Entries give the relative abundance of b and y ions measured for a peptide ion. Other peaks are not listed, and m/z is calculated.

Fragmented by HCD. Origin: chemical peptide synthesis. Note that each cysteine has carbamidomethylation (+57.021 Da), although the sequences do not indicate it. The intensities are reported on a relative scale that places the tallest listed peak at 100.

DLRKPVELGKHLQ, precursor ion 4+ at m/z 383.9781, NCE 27
1. [147.076,61] y1
2. [229.118,7] b2
3. [257.161,6] b4++
4. [260.160,22] y2
5. [291.672,5] y5++
6. [305.687,13] b5++
7. [340.866,70] y9+++
8. [348.214,27] y6++
9. [355.221,100] b6++
10. [385.219,9] b3
11. [397.219,7] y3
12. [412.735,12] y7++
13. [419.743,32] b7++
14. [425.251,52] b11+++
15. [435.598,17] y11+++
16. [462.269,44] y8++
17. [462.945,90] b12+++
18. [473.293,10] y12+++
19. [476.285,8] b8++
20. [504.795,5] b9++
21. [510.795,33] y9++
22. [513.314,53] b4
23. [525.314,7] y4
24. [568.843,23] b10++
25. [582.336,22] y5
26. [610.367,5] b5
27. [637.372,7] b11++
28. [695.420,10] y6
29. [824.462,11] y7
30. [838.478,6] b7

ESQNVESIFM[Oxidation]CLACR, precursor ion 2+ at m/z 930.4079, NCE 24
1. [175.119,8] y1
2. [217.082,1] b2
3. [335.150,21] y2
4. [345.140,6] b3
5. [406.187,30] y3
6. [459.183,15] b4
7. [519.271,9] y4
8. [558.252,38] b5
9. [651.786,2] y10++
10. [679.301,21] y5
11. [687.294,12] b6
12. [701.320,2] y11++
13. [758.341,2] y12++
14. [774.326,5] b7
15. [822.371,8] y13++
16. [826.337,26] y6
17. [865.887,1] y14++
18. [887.411,7] b8
19. [973.405,87] y7
20. [1034.479,3] b9
21. [1086.489,25] y8
22. [1173.521,65] y9
23. [1181.514,3] b10
24. [1302.564,100] y10
25. [1341.545,1] b11
26. [1401.632,15] y11
27. [1454.629,3] b12
28. [1515.675,12] y12
29. [1525.666,2] b13
30. [1643.734,1] y13
31. [1685.697,1] b14

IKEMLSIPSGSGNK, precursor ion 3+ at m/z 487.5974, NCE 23
1. [147.113,1] y1
2. [242.186,1] b2
3. [261.156,1] y2
4. [308.180,1] b5++
5. [318.177,1] y3
6. [323.661,100] y7++
7. [351.696,2] b6++
8. [380.203,3] y8++
9. [405.209,1] y4
10. [408.238,3] b7++
11. [462.231,4] y5
12. [500.281,1] b9++
13. [502.269,1] b4
14. [549.263,8] y6
15. [610.303,1] y12++
16. [615.353,2] b5
17. [646.315,54] y7
18. [702.385,21] b6
19. [759.400,1] y8
20. [815.470,17] b7
21. [846.432,1] y9

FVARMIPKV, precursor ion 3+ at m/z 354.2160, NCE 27
1. [118.086,100] y1
2. [246.181,42] y2
3. [247.144,5] b2
4. [303.165,4] b5++
5. [343.234,15] y3
6. [407.752,52] y7++
7. [457.286,33] y8++
8. [605.323,7] b5
9. [718.407,6] b6
10. [814.497,4] y7

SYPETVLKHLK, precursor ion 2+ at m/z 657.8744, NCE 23
1. [147.113,2] y1
2. [251.103,5] b2
3. [260.197,2] y2
4. [397.256,3] y3
5. [419.779,1] y7++
6. [477.198,1] b4
7. [525.351,1] y4
8. [528.280,1] b9++
9. [532.827,100] y9++
10. [584.822,3] b10++
11. [614.358,2] y10++
12. [638.435,2] y5
13. [677.314,1] b6
14. [737.503,2] y6
15. [790.398,1] b7
16. [838.551,3] y7
17. [967.594,2] y8
18. [1064.646,13] y9
19. [1168.636,2] b10

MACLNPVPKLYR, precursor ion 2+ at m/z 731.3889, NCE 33
1. [175.119,7] y1
2. [203.085,6] b2
3. [338.182,4] y2
4. [363.116,48] b3
5. [388.245,1] y6++
6. [436.771,3] y7++
7. [451.266,4] y3
8. [476.200,6] b4
9. [493.793,6] y8++
10. [550.335,2] y9++
11. [579.361,1] y4
12. [590.242,6] b5
13. [630.350,10] y10++
14. [665.869,4] y11++
15. [676.414,36] y5
16. [687.295,2] b6
17. [775.482,5] y6
18. [786.364,1] b7
19. [872.535,100] y7
20. [986.578,43] y8
21. [1099.662,15] y9
22. [1124.595,1] b10
23. [1259.693,5] y10
24. [1287.659,1] b11
25. [1330.730,1] y11

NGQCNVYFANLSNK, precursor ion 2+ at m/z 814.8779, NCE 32
1. [147.113,8] y1
2. [172.072,14] b2
3. [261.156,19] y2
4. [300.130,36] b3
5. [348.188,39] y3
6. [460.161,10] b4
7. [461.272,20] y4
8. [574.204,3] b5
9. [575.315,29] y5
10. [646.352,43] y6
11. [665.316,1] y11++
12. [673.272,8] b6
13. [793.420,51] y7
14. [836.336,2] b7
15. [956.484,100] y8
16. [983.404,1] b8
17. [1054.441,1] b9
18. [1055.552,20] y9
19. [1168.484,1] b10
20. [1169.595,23] y10
21. [1329.626,25] y11

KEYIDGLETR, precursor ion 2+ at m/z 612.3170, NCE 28
1. [175.119,6] y1
2. [258.145,15] b2
3. [276.167,39] y2
4. [402.217,1] y7++
5. [405.209,6] y3
6. [421.208,16] b3
7. [483.748,1] y8++
8. [518.293,2] y4
9. [525.261,1] b9++
10. [534.292,12] b4
11. [575.315,59] y5
12. [649.319,18] b5
13. [690.342,58] y6
14. [706.341,1] b6
15. [803.426,40] y7
16. [819.425,2] b7
17. [948.467,14] b8
18. [966.489,100] y8
19. [1049.515,1] b9
20. [1095.532,68] y9

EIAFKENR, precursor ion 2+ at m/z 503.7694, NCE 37
1. [175.119,13] y1
2. [243.134,19] b2
3. [273.653,12] y4++
4. [289.162,35] y2
5. [314.171,6] b3
6. [347.188,19] y5++
7. [382.706,20] y6++
8. [418.204,39] y3
9. [439.248,5] y7++
10. [546.299,65] y4
11. [693.368,56] y5
12. [718.377,1] b6
13. [764.405,100] y6

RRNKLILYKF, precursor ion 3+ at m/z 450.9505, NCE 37
1. [157.108,3] b2++
2. [166.086,78] y1
3. [214.130,4] b3++
4. [278.177,12] b4++
5. [294.181,17] y2
6. [313.210,3] b2
7. [334.719,21] b5++
8. [391.261,52] b6++
9. [427.252,7] b3
10. [447.803,100] b7++
11. [529.335,72] b8++
12. [555.347,6] b4
13. [593.383,28] b9++
14. [668.431,10] b5
15. [781.516,12] b6
16. [894.600,8] b7
17. [1057.663,3] b8

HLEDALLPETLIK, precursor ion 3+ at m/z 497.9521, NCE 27
1. [147.113,3] y1
2. [251.150,5] b2
3. [260.197,2] y2
4. [283.632,1] b5++
5. [340.174,1] b6++
6. [350.716,45] y6++
7. [373.281,2] y3
8. [380.193,1] b3
9. [407.258,4] y7++
10. [474.329,6] y4
11. [495.220,4] b4
12. [566.257,39] b5
13. [603.371,5] y5
14. [679.341,91] b6
15. [700.424,100] y6
16. [792.425,10] b7
17. [813.508,8] y7
18. [926.592,1] y8

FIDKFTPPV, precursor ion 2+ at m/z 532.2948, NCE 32
1. [118.086,1] y1
2. [215.139,64] y2
3. [261.160,13] b2
4. [312.192,100] y3
5. [376.187,4] b3
6. [376.703,1] b6++
7. [413.239,4] y4
8. [425.229,6] b7++
9. [473.755,1] b8++
10. [504.282,4] b4
11. [560.308,1] y5
12. [651.350,5] b5
13. [688.403,2] y6
14. [752.398,24] b6
15. [803.430,15] y7
16. [849.451,6] b7
17. [916.514,2] y8